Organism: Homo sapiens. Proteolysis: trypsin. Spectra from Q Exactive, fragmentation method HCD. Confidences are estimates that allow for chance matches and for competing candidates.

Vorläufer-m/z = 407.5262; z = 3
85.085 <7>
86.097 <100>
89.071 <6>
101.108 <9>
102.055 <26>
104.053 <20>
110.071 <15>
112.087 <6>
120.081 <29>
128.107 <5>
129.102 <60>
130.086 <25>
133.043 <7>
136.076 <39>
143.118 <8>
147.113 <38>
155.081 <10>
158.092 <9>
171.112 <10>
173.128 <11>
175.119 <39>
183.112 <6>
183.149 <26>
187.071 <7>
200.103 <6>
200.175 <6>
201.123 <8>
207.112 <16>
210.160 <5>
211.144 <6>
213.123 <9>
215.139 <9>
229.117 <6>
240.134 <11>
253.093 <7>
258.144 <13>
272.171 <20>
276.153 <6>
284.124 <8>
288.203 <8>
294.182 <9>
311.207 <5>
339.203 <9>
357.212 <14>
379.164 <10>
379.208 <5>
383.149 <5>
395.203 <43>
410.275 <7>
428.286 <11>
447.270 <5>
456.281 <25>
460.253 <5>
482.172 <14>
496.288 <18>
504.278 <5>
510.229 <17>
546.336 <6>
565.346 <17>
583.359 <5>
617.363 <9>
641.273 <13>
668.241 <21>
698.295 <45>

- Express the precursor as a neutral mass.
  1219.557 Da, which is the difference m/z − 1.00728 multiplied by 3.

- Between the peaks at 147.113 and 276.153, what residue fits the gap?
  Gap: 129.040 | Match: glutamate (E) | Residue mass: 129.043

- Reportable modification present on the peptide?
  No.

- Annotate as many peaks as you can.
  147.113 is y(1) +K, 276.153 is y(2) +E, 379.164 is y(3) +C, 482.172 is y(4) +C, 668.241 is y(6) +GE, 383.149 is y(7)^2+ +P, 357.212 is b(3) +KVE, 456.281 is b(4) +V, 129.102 is y(1)-18, 130.086 is y(1)-17, 258.144 is y(2)-18, 210.160 is b(2)-18, 211.144 is b(2)-17, 339.203 is b(3)-18, 101.108 is a(1), 200.175 is a(2), 428.286 is a(4), 284.124 is int. PGE, 102.055 is imm(E)

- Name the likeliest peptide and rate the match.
  KVEVPGECCEK
Estimated confidence: confident

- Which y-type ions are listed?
  y1, y2, y3, y4, y6 and y7.